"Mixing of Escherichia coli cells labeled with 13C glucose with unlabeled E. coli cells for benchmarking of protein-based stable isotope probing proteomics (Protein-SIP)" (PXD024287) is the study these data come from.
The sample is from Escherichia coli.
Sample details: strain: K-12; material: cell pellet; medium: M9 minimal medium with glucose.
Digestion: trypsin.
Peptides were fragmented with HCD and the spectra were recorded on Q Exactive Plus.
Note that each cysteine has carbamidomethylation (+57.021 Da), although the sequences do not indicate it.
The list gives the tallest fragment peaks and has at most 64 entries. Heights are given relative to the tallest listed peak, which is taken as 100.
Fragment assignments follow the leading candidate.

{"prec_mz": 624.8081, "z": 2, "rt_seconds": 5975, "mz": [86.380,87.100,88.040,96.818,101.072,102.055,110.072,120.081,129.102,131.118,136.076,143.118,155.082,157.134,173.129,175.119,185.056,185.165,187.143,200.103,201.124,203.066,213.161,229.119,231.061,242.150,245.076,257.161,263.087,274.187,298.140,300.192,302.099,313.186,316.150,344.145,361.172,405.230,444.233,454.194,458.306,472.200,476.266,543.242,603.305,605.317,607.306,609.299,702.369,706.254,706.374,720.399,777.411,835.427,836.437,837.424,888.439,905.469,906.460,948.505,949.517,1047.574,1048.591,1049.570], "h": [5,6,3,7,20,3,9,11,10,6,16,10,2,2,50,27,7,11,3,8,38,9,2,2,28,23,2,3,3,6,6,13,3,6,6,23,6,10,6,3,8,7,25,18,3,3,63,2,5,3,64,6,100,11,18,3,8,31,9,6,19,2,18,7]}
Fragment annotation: 175.119 = y(1) +R, 274.187 = y(2) +V, 405.230 = y(3) +M, 476.266 = y(4) +A, 607.306 = y(5) +M, 706.374 = y(6) +V, 777.411 = y(7) +A, 905.469 = y(8) +Q, 231.061 = b(2) +DD, 344.145 = b(3) +L, 472.200 = b(4) +Q, 543.242 = b(5) +A, 257.161 = y(2)-17, 888.439 = y(8)-17, 454.194 = b(4)-18, 88.040 = a(1), 203.066 = a(2), 316.150 = a(3), 200.103 = internal QA, 201.124 = internal DL-28, 229.119 = internal DL, 242.150 = internal LQ, 313.186 = internal LQA, 101.072 = immonium Q
What it could be:
  DDLQAVMAMVR [99%]
Mods: none
Precursor error: +1.1 ppm
Share of listed intensity explained: 62%
Bond coverage: 9 of 10
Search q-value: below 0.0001
Source protein: Nucleotide-binding protein YajQ (yajQ, P0A8E9)
Organism: Escherichia coli
Stretches of unproven order: none